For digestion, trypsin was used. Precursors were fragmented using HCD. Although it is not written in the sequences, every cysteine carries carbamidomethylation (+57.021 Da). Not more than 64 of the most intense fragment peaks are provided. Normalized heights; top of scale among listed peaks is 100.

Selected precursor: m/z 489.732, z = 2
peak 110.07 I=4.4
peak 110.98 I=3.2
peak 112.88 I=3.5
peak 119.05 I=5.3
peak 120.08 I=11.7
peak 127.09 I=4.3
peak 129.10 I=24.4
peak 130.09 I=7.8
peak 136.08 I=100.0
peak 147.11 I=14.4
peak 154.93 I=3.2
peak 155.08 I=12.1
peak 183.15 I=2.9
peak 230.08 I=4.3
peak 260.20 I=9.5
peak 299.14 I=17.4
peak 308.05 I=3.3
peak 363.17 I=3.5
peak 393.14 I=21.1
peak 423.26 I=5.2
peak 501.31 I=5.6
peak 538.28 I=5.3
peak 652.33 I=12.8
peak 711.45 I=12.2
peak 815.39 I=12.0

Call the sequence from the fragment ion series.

The precursor appears at m/z 489.732 with charge 2+; its neutral mass is 977.449 Da.

Stepping through the y ions from the C-terminus, beginning from water plus a proton (19.018):
y1 147.11: +128.09 = K
y2 260.20: +113.09 = L/I
y3 423.26: +163.06 = Y
y4 538.28: +115.02 = D
y5 652.33: +114.05 = N
y6 815.39: +163.06 = Y
Going from the last y ion to the whole peptide (MH+): 163.07 = Y

The assignment is YYNDYLK, and calculation gives its mass as 977.449 Da. Telling L from I takes more than these masses.

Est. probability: 0.99
Explained peaks: 147.11 -> y1 +K, 260.20 -> y2 +L, 423.26 -> y3 +Y, 538.28 -> y4 +D, 652.33 -> y5 +N, 815.39 -> y6 +Y, 129.10 -> y1-H2O, 130.09 -> y1-NH3, 299.14 -> a2, 230.08 -> internal-ND, 393.14 -> internal-YND, 136.08 -> imm. Y